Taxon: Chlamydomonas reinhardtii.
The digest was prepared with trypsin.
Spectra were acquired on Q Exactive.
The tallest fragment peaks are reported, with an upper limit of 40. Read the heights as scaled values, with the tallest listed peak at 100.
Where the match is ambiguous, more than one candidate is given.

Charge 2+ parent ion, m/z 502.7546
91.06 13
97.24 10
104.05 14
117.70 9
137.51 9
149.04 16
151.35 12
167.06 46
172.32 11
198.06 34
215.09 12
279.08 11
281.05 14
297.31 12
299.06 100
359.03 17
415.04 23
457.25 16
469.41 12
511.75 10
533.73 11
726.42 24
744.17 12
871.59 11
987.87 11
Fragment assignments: 457.25 [y_4], 726.42 [y_7 +GIV], 279.08 [b_2 +M(+15.99)M], 215.09 [b_2-64], 104.05 [M immonium]
Peptide call: M(+15.99)MGIVANPR - weak / MM(+15.99)GIVANPR - weak
Measured neutral mass: 1003.495 Da